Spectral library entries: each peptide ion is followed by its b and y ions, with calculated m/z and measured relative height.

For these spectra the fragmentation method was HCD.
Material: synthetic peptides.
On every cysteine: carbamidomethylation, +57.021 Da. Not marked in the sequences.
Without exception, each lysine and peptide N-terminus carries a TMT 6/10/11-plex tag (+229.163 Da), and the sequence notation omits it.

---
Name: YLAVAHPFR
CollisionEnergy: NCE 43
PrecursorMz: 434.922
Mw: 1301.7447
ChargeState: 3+
mz: [175.119,210.124,278.653,322.187,393.234,419.240,506.318,556.299,577.355,627.336,676.423,726.405,747.460,797.442]
intensity: [52,3,2,14,65,69,77,9,100,8,26,2,5,2]
ann: ["y1+","y3++","y4++","y2+","b1+","y3+","b2+","y4+","b3+","y5+","b4+","y6+","b5+","y7+"]

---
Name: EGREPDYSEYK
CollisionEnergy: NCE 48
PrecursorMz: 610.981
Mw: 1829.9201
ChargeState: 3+
mz: [286.671,351.193,359.213,376.276,399.719,416.234,457.232,517.256,538.764,539.339,572.335,582.280,646.801,668.382,701.378,728.333,736.865,798.431,913.458,918.477,1033.504,1130.557,1163.553,1292.596]
intensity: [91,21,55,100,14,32,100,7,4,61,10,6,5,18,4,2,2,3,16,11,3,4,3,2]
ann: ["b3++","b4++","b1+","y1+","b5++","b2+","b6++","y6++","b7++","y2+","b3+","b8++","b9++","y3+","b4+","b10++","y10++","b5+","b6+","y5+","y6+","y7+","b8+","b9+"]

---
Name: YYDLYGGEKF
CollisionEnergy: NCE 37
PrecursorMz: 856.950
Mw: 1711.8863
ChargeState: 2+
mz: [393.234,523.344,556.297,652.387,671.324,709.408,766.430,774.411,784.408,929.493,947.471,1004.493,1042.577,1061.514,1157.604,1190.557,1320.667]
intensity: [33,23,13,5,100,13,33,6,28,21,15,8,24,5,9,9,11]
ann: ["b1+","y2+","b2+","y3+","b3+","y4+","y5+","b9++","b4+","y6+","b5+","b6+","y7+","b7+","y8+","b8+","y9+"]

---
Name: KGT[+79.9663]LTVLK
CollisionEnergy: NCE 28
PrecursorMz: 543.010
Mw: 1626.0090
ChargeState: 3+
mz: [294.218,322.728,376.276,413.235,469.777,489.360,520.301,569.836,588.428,626.378,689.476,802.560]
intensity: [7,14,53,100,17,88,31,38,73,26,48,67]
ann: ["b1++","b2++","y1+","b3++","b4++","y2+","b5++","b6++","y3+","b7++","y4+","y5+"]

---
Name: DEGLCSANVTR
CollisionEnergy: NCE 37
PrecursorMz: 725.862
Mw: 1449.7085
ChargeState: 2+
mz: [175.119,276.167,345.197,375.235,474.240,489.278,531.261,560.315,644.345,647.347,804.376,807.378,891.408,920.462,962.445,977.483,1076.488,1106.526,1175.556,1276.604]
intensity: [100,18,78,10,49,9,44,12,61,20,40,24,30,9,35,54,61,64,14,21]
ann: ["y1+","y2+","b1+","y3+","b2+","y4+","b3+","y5+","b4+","y6+","b5+","y7+","b6+","y8+","b7+","y9+","b8+","y10+","b9+","b10+"]

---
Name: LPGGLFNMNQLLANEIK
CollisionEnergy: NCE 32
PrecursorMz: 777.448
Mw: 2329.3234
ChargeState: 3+
mz: [343.254,376.276,489.360,497.328,618.402,667.434,732.445,803.482,814.502,916.567,928.545,1029.651,1059.586,1157.709,1173.629,1271.752,1301.687,1414.771]
intensity: [61,88,71,6,32,68,81,100,46,68,58,21,26,4,19,5,14,6]
ann: ["b1+","y1+","y2+","b3+","y3+","b5+","y4+","y5+","b6+","y6+","b7+","y7+","b8+","y8+","b9+","y9+","b10+","b11+"]

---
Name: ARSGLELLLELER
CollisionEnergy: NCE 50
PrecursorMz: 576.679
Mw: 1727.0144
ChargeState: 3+
mz: [175.119,229.158,272.674,301.207,304.162,357.727,417.246,422.248,457.308,478.790,535.332,546.288,591.874,601.362,659.372,714.446,772.456,843.489,885.540,956.573,1014.583,1069.657,1127.667]
intensity: [100,11,3,18,7,9,22,79,3,32,20,17,5,4,24,6,13,32,7,15,4,6,3]
ann: ["y1+","b2++","b3++","b1+","y2+","b5++","y3+","b6++","b2+","b7++","b8++","y4+","b9++","b4+","y5+","b5+","y6+","b6+","y7+","b7+","y8+","b8+","y9+"]

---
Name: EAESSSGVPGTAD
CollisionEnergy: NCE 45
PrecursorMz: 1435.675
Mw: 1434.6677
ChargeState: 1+
mz: [205.082,359.213,430.250,460.204,559.292,646.325,733.357,820.389,877.410]
intensity: [5,100,48,4,58,31,26,16,11]
ann: ["y2+","b1+","b2+","y5+","b3+","b4+","b5+","b6+","b7+"]

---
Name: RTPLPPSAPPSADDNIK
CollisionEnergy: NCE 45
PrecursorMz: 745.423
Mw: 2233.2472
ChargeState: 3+
mz: [193.639,244.163,292.690,349.232,376.276,386.271,397.758,446.284,487.319,489.360,489.800,525.319,544.793,573.845,584.372,593.319,603.403,697.456,701.406,718.430,794.509,816.433,833.457,891.561,904.494,978.593,991.526,1049.630,1088.578,1185.631]
intensity: [3,6,1,17,100,27,62,24,6,29,36,11,6,4,5,12,49,33,4,31,3,4,20,1,18,24,27,12,26,8]
ann: ["b1++","b2++","b3++","b4++","y1+","b1+","b5++","b6++","b2+","y2+","b7++","b8++","y8++","b9++","b3+","y9++","y3+","b4+","b12++","y4+","b5+","b14++","y5+","b6+","y6+","b7+","y7+","b8+","y8+","y9+"]

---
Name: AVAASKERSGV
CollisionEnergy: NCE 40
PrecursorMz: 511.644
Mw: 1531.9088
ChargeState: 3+
mz: [118.086,175.108,262.140,301.207,400.276,418.241,471.313,493.824,496.290,531.809,542.350,547.283,558.345,567.327,616.862,629.382,991.573,1062.610,1133.648]
intensity: [20,26,11,71,71,46,89,100,17,14,46,11,100,66,66,14,9,11,17]
ann: ["y1+","y2+","y3+","b1+","b2+","y4+","b3+","b6++","y7++","y8++","b4+","y5+","b7++","y9++","y10++","b5+","y7+","y8+","y9+"]